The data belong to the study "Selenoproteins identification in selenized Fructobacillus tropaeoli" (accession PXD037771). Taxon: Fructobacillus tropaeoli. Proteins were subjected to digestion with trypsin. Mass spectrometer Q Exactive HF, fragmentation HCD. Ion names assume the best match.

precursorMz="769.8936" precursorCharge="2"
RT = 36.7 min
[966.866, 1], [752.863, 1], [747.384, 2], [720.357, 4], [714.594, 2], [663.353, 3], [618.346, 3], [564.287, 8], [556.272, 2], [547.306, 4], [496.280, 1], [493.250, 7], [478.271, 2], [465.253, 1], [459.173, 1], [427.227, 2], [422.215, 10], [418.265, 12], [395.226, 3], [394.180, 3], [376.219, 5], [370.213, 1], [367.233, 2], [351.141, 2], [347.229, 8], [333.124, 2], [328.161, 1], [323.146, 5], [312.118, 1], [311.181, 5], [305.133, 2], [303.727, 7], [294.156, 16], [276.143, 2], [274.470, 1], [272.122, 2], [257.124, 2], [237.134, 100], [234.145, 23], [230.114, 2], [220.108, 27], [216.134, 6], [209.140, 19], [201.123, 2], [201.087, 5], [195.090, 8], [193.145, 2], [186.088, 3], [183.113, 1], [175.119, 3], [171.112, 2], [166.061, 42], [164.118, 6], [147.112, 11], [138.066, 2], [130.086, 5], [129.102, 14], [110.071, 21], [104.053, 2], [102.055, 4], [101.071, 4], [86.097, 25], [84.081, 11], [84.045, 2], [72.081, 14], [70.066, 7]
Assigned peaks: {"b2": 237.134, "imm L/I": 86.097, "y2": 234.145, "imm H": 110.071, "a2": 209.140, "b3": 294.156, "imm V": 72.081, "y1-H2O": 129.102, "y4": 418.265, "y1": 147.112, "imm K-NH3": 84.081, "b4": 422.215, "y3": 347.229, "b6": 564.287, "b5": 493.250, "y2-H2O": 216.134, "y1-NH3": 130.086, "internal EA": 201.087, "internal HGQ": 323.146, "imm E": 102.055, "imm Q": 101.071, "y5": 547.306, "y14(2+)": 720.357, "b7": 663.353, "internal GQ": 186.088, "y6": 618.346, "internal HGQA": 394.180, "internal AV": 171.112, "internal AEA": 272.122, "b3-H2O": 276.143, "imm E-H2O": 84.045, "internal LS": 201.123, "y7": 747.384, "internal GQA": 257.124, "a5": 465.253, "internal LS-H2O": 183.113, "internal GQAA": 328.161, "internal EEAE": 459.173}
Peptide call: VHGQAAVEEAEALSK [99%]
Formula: C65H107N19O24
Bonds covered: 14 of 14
From protein: Tyrosine--tRNA ligase (tyrS, A0A3F3HG44)
Precursor neutral mass: 1537.773 Da
Cleavage: one end was not made by the enzyme
Order not fixed by the main ion series: none